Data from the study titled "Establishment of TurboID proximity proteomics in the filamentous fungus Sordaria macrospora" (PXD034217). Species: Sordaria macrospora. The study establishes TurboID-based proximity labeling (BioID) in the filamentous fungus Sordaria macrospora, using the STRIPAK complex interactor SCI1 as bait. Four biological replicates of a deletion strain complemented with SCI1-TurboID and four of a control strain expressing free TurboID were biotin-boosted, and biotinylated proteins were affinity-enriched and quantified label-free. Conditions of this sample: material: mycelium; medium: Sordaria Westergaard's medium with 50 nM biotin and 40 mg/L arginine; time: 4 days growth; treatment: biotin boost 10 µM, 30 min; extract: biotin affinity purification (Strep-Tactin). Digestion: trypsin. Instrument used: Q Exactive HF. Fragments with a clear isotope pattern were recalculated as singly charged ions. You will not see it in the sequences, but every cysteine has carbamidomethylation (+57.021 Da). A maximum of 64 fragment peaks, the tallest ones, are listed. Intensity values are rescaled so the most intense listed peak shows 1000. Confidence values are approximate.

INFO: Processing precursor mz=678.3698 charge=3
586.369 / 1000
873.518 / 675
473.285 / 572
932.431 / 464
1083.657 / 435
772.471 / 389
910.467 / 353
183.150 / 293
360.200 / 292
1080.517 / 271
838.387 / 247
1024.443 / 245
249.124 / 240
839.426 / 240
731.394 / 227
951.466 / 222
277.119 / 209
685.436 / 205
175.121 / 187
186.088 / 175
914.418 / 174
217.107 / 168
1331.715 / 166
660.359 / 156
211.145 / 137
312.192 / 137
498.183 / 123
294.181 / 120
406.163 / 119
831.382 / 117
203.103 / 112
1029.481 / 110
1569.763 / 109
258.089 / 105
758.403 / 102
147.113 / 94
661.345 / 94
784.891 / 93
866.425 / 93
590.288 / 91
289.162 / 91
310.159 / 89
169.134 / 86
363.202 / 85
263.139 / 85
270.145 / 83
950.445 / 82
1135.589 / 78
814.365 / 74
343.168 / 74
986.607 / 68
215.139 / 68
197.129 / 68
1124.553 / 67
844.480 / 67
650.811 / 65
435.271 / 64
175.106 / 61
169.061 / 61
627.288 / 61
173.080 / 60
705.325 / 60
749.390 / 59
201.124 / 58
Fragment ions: a2 at 175.106, y1 at 175.121, int. PI-CO at 183.150, int. AN at 186.088, int. IT-H2O at 197.129, int. VT at 201.124, b2 at 203.103, int. PI at 211.145, int. IT at 215.139, y2 at 289.162, int. TPI-H2O at 294.181, int. TPI at 312.192, y3 at 360.200, y4 at 473.285, y5 at 586.369, y6 at 685.436, y7 at 772.471, b9-H2O at 831.382, y8 at 873.518, b10-H2O at 932.431, b10 at 950.445, y9 at 986.607, b11-H2O at 1029.481, y10 at 1083.657
Peptide candidates:
* TTGSTNTSVTPITSVLIANR (confident)
Molecular formula: C85H149N25O32 | Calculated mass: 2032.0800 Da | Precursor error: +3.7 ppm | Intensity explained: 53% | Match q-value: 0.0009 | Source protein: Uncharacterized protein (SMACR_01282, A0A8S8ZXI4) | Residues: 42-61 | Taxon: Sordaria macrospora | Specificity: one end was not made by the enzyme | Stretches of unproven order: G3-T10